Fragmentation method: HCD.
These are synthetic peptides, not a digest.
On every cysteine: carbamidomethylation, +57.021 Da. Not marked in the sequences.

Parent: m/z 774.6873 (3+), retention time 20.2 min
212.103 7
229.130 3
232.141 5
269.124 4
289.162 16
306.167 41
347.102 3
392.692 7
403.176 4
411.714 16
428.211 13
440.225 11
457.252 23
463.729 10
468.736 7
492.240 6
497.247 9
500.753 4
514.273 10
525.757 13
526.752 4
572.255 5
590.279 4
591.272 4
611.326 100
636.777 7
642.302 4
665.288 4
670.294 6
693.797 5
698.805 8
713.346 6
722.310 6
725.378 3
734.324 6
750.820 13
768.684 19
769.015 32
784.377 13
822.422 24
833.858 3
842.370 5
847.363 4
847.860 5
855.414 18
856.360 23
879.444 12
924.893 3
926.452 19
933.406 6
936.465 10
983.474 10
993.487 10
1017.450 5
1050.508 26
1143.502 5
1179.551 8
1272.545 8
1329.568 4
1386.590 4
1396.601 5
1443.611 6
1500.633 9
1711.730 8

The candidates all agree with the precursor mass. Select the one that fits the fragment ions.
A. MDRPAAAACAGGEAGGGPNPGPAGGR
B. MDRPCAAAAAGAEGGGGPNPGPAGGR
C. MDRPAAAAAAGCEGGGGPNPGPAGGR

The answer is C. Matching the b and y ions to the spectrum gives 33 for A, 37 for B and 50 for C.

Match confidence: secure
Ion assignments:
212.103: internal-PN
229.130: y5²⁺
232.141: y2
269.124: internal-GPN
289.162: y3
306.167: y7²⁺
347.102: internal-GCE
392.692: b8²⁺
403.176: b3
411.714: y9²⁺
428.211: b9²⁺
440.225: y10²⁺
457.252: y5
463.729: b10²⁺
468.736: y11²⁺
492.240: b11²⁺
497.247: y12²⁺
514.273: y6
525.757: y13²⁺
572.255: b12²⁺
590.279: y14²⁺
611.326: y7
636.777: b13²⁺
642.302: b6
665.288: b14²⁺
670.294: y15²⁺
693.797: b15²⁺
698.805: y16²⁺
713.346: b7
722.310: b16²⁺
734.324: y17²⁺
750.820: b17²⁺
768.684: parent-H2O³⁺
769.015: parent-NH3³⁺
784.377: b8
822.422: y9
847.363: b19-H2O²⁺
847.860: b19-NH3²⁺
855.414: b9
856.360: b19²⁺
879.444: y10
924.893: b21-NH3²⁺
926.452: b10
933.406: b21²⁺
936.465: y11
983.474: b11
993.487: y12
1017.450: b23²⁺
1050.508: y13
1143.502: b12
1179.551: y14
1272.545: b13
1329.568: b14
1386.590: b15
1396.601: y16
1443.611: b16
1500.633: b17
1711.730: b19